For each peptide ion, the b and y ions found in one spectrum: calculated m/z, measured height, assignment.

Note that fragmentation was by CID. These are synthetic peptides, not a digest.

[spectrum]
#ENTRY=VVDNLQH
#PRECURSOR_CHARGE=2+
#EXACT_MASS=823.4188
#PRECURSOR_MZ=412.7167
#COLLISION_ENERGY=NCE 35
m/z	Intensität	Zuordnung
156.077	2	y1
199.144	27	b2
284.135	3	y2
314.171	4	b3
363.182	3	y6^2+
397.219	3	y3
511.262	6	y4
541.298	2	b5
626.289	100	y5
669.357	1	b6
725.358	6	y6

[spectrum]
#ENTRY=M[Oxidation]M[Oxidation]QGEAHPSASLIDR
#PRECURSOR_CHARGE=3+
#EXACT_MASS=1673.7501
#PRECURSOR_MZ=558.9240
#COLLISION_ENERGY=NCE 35
m/z	Intensität	Zuordnung
175.119	4	y1
290.146	1	y2
295.078	12	b2
403.230	7	y3
409.152	16	b7^2+
423.137	5	b3
429.738	51	y8^2+
457.678	1	b8^2+
480.158	2	b4
498.267	9	y9^2+
501.194	10	b9^2+
516.314	22	y4
533.786	41	y10^2+
536.713	3	b10^2+
580.229	2	b11^2+
598.307	6	y11^2+
603.346	8	y5
609.201	16	b5
626.818	100	y12^2+
636.771	2	b12^2+
674.383	12	y6
680.238	6	b6
690.847	44	y13^2+
693.313	1	b13^2+
750.827	13	b14^2+
761.415	9	y7
764.365	13	y14^2+
817.297	22	b7
858.468	49	y8

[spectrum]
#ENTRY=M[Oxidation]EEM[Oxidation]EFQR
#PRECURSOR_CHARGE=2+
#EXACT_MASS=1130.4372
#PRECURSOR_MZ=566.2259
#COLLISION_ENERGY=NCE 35
m/z	Intensität	Zuordnung
175.119	28	y1
277.085	68	b2
303.178	56	y2
406.128	48	b3
428.187	24	y6^2+
450.246	64	y3
492.708	36	y7^2+
553.163	16	b4
579.289	56	y4
682.206	32	b5
726.324	100	y5
829.274	20	b6
855.367	96	y6
957.333	24	b7
984.409	20	y7

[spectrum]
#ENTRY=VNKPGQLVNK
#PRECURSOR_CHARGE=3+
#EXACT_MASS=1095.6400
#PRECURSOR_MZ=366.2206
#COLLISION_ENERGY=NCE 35
m/z	Intensität	Zuordnung
147.113	1	y1
214.119	5	b2
237.158	2	y4^2+
261.156	2	y2
312.677	2	b6^2+
360.224	4	y3
378.224	6	y7^2+
442.272	41	y8^2+
473.308	9	y4
496.288	2	b5
499.293	100	y9^2+
755.441	6	y7

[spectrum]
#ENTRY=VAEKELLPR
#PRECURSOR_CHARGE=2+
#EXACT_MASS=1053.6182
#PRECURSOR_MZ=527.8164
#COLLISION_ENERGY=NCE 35
m/z	Intensität	Zuordnung
171.113	2	b2
175.119	23	y1
272.172	55	y2
300.155	5	b3
314.195	4	y5^2+
378.242	7	y6^2+
385.256	70	y3
428.250	3	b4
440.761	2	b8^2+
442.764	9	y7^2+
478.282	4	y8^2+
498.340	100	y4
557.293	6	b5
627.382	25	y5
670.377	14	b6
755.477	27	y6
783.461	12	b7
880.514	18	b8
884.520	1	y7

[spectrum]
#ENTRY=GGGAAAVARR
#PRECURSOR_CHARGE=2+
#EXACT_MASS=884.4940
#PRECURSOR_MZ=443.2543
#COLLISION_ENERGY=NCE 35
m/z	Intensität	Zuordnung
172.072	17	b3
175.119	70	y1
243.109	33	b4
286.685	42	y5^2+
314.146	45	b5
322.204	22	y6^2+
331.220	8	y2
356.198	3	b9^2+
357.722	27	y7^2+
385.183	100	b6
386.233	42	y8^2+
402.257	31	y3
414.744	14	y9^2+
484.251	84	b7
501.326	28	y4
555.289	100	b8
572.363	28	y5
643.400	13	y6
711.390	81	b9

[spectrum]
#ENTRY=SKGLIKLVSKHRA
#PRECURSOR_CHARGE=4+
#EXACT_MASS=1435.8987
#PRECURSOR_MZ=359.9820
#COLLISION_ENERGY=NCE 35
m/z	Intensität	Zuordnung
171.108	5	y4^3+
192.111	48	y3^2+
216.134	13	b2
246.156	9	y2
247.506	3	b7^3+
256.159	2	y4^2+
270.836	8	y7^3+
273.156	3	b3
299.675	12	y5^2+
313.535	10	y8^3+
349.209	20	y6^2+
351.229	69	y9^3+
352.238	15	b10^3+
370.755	4	b7^2+
383.215	50	y3
386.240	8	b4
388.924	4	y10^3+
405.751	48	y7^2+
407.931	100	y11^3+
420.289	5	b8^2+
449.958	3	b12^3+
450.630	18	y12^3+
463.805	8	b9^2+
469.798	20	y8^2+
499.324	14	b5
511.310	2	y4
526.340	12	y9^2+
527.853	15	b10^2+
598.342	4	y5
611.393	3	y11^2+
627.419	3	b6
697.410	1	y6
839.571	4	b8

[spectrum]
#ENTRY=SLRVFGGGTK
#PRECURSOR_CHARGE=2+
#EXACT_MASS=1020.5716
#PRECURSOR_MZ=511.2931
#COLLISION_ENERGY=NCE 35
m/z	Intensität	Zuordnung
147.113	7	y1
201.123	8	b2
248.160	10	y2
305.182	9	y3
330.695	1	b6^2+
333.184	2	y7^2+
357.224	31	b3
359.206	2	b7^2+
362.203	11	y4
387.716	2	b8^2+
411.235	15	y8^2+
419.225	33	y5
438.240	7	b9^2+
456.293	16	b4
467.777	17	y9^2+
566.293	34	y6
603.361	40	b5
660.383	23	b6
665.362	47	y7
717.404	31	b7
774.426	64	b8
821.463	11	y8
875.473	100	b9

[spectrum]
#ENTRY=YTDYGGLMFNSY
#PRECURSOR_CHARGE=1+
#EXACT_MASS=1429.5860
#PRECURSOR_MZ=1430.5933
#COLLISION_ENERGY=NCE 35
m/z	Intensität	Zuordnung
530.225	4	y4
543.209	3	b4
600.230	3	b5
657.251	7	b6
661.265	19	y5
770.336	50	b7
774.349	8	y6
831.371	12	y7
888.392	33	y8
901.376	85	b8
1048.444	100	b9
1051.455	37	y9
1162.487	79	b10
1166.482	16	y10
1249.519	91	b11
1267.530	6	y11

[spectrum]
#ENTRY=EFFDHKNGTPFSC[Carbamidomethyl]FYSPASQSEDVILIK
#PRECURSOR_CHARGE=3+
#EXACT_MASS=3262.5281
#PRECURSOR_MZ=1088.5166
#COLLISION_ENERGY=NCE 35
m/z	Intensität	Zuordnung
373.281	5	y3
486.365	4	y4
539.214	1	b4
585.433	6	y5
650.361	17	y12^2+
660.804	2	b11^2+
676.273	5	b5
693.877	3	y13^2+
700.460	3	y6
704.320	2	b12^2+
775.409	3	y14^2+
784.335	3	b13^2+
804.367	5	b6
829.503	5	y7
848.943	7	y15^2+
857.870	5	b14^2+
916.535	23	y8
918.410	5	b7
928.959	5	y16^2+
939.401	19	b15^2+
972.475	5	y17^2+
975.432	15	b8
982.917	33	b16^2+
1031.444	5	b17^2+
1044.594	14	y9
1046.009	15	y18^2+
1066.962	18	b18^2+
1076.480	24	b9
1094.535	5	y19^2+
1110.478	5	b19^2+
1131.626	23	y10
1145.059	2	y20^2+
1173.532	4	b10
1174.507	8	b20^2+
1202.663	10	y11
1218.024	3	b21^2+
1230.591	4	y22^2+
1282.545	4	b22^2+
1294.639	12	y23^2+
1299.715	100	y12
1320.601	4	b11
1340.058	19	b23^2+
1363.168	7	y24^2+
1386.747	59	y13
1389.593	13	b24^2+
1407.633	4	b12
1420.682	4	y25^2+
1446.135	27	b25^2+
1494.216	13	y26^2+
1502.677	19	b26^2+
1549.811	25	y14
1559.219	12	b27^2+
1567.663	2	b13
1696.879	10	y15
1856.910	2	y16
1877.795	3	b15
1943.942	2	y17
1964.827	3	b16